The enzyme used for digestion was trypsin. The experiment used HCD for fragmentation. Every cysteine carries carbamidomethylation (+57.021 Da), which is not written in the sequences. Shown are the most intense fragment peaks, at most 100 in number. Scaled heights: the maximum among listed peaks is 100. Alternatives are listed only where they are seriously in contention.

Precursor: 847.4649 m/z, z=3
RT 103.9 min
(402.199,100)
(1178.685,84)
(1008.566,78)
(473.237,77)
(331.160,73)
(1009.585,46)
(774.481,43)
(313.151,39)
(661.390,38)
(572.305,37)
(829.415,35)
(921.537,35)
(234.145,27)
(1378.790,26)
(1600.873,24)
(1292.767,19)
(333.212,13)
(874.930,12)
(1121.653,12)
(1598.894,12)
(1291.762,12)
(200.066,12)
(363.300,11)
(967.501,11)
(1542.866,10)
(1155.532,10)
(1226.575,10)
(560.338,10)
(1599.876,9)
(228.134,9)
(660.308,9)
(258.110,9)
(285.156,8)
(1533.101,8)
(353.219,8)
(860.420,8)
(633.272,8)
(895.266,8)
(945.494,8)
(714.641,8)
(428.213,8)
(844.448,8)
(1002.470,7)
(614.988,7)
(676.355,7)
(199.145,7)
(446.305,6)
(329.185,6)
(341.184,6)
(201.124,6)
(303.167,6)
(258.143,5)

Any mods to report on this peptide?
Yes, record carbamylation on the N-terminus.

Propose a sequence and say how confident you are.
[Carbamyl]-SSLAAVQELGYSLGISFLTNIVSK
Probability correct: 90%

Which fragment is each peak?
200.066 (b(2)-H2O) | 201.124 (int SL) | 228.134 (int VQ) | 234.145 (y(2)) | 258.110 (int QE) | 258.143 (int SLG) | 303.167 (a(3)) | 313.151 (b(3)-H2O) | 329.185 (int LTN) | 331.160 (b(3)) | 333.212 (y(3)) | 402.199 (b(4)) | 428.213 (int AVQE) | 446.305 (y(4)) | 473.237 (b(5)) | 560.338 (y(5)) | 572.305 (b(6)) | 661.390 (y(6)) | 774.481 (y(7)) | 829.415 (b(8)) | 921.537 (y(8)) | 1008.566 (y(9)) | 1121.653 (y(10)) | 1178.685 (y(11)) | 1291.762 (y(12)) | 1378.790 (y(13)) | 1598.894 (y(15))

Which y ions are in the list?
y2, y3, y4, y5, y6, y7, y8, y9, y10, y11, y12, y13 and y15.

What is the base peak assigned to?
The ion b(4) gives the peak at m/z 402.199; it corresponds to the first 4 residues (SSLA), charge 1+.

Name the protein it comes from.
Zinc finger and BTB domain-containing protein 21 (ZBTB21, Q9ULJ3), residues 97 to 120.

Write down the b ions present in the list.
b3, b4, b5, b6 and b8.